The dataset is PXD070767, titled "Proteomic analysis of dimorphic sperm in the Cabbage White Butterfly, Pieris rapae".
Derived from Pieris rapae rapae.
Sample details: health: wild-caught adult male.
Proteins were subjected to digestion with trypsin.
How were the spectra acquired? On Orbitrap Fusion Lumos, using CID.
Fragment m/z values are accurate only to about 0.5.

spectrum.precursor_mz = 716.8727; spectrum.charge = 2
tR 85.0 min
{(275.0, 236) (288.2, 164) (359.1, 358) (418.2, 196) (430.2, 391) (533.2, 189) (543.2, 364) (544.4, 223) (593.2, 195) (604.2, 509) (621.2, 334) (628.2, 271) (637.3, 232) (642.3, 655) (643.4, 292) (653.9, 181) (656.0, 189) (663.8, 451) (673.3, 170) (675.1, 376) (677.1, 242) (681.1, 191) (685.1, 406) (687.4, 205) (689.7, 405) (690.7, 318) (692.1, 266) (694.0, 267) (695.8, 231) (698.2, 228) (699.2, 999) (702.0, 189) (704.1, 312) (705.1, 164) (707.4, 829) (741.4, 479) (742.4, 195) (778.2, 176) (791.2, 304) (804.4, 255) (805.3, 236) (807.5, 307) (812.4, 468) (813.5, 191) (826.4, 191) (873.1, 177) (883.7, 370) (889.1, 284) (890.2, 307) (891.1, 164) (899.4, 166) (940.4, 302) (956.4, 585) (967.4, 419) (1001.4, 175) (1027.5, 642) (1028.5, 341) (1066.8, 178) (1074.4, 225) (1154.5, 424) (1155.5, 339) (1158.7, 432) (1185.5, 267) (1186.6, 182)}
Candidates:
1) [Carbamidomethyl]-GC[Carbamidomethyl]MSGAAVVLAALR	60%
Neutral mass: 1431.731 Da
Peak labels:
| m/z | ion |
|---|---|
| 642.3 | y6 |
| 1027.5 | y11 |
| 741.4 | y7 |
| 812.4 | y8 |
| 1158.7 | y12 |
| 430.2 | y4 |
| 883.7 | y9 |
| 543.2 | y5 |
| 359.1 | y3 |
| 1028.5 | y11 iso1 |
| 621.2 | b6 |
| 890.2 | b9 |
| 791.2 | b8 |
| 940.4 | y10 |
| 643.4 | y6 iso1 |
| 692.1 | b7 |
| 275.0 | b2 |
| 1074.4 | b11 |
| 593.2 | a6 |
| 742.4 | y7 iso1 |
| 813.5 | y8 iso1 |
| 891.1 | b9 iso1 |
| 288.2 | y2 |